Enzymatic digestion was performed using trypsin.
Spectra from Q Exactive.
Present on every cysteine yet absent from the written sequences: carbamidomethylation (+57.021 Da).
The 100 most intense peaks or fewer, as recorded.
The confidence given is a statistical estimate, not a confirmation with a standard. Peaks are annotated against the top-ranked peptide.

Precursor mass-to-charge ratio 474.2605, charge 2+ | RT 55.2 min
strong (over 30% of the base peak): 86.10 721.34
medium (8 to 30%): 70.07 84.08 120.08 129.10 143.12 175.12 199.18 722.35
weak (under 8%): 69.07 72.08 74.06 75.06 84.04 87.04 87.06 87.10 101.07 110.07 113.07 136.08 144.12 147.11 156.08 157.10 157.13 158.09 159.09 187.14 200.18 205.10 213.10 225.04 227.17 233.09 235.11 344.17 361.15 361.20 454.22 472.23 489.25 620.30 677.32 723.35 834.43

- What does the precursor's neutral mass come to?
  Neutral mass = 2 × (m/z − 1.00728) = 946.506 Da.

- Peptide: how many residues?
  The peptide is 7 residues long.

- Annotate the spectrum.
  74.06: immonium T
84.04: immonium Q-NH3
86.10: immonium L/I
87.10: immonium L/I M+1
101.07: immonium Q
158.09: y1-NH3
159.09: immonium W
175.12: y1
199.18: a2
200.18: a2 M+1
205.10: internal-TM-CO
227.17: b2
233.09: internal-TM
344.17: y2-NH3
361.15: internal-TMQ
361.20: y2
472.23: y3-NH3
489.25: y3
620.30: y4
721.34: y5
722.35: y5 M+1
723.35: y5 M+2
834.43: y6

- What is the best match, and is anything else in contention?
  LITMQWR, probability 0.99

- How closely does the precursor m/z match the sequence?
  By calculation the m/z is 474.2602, which means an error of +0.6 ppm.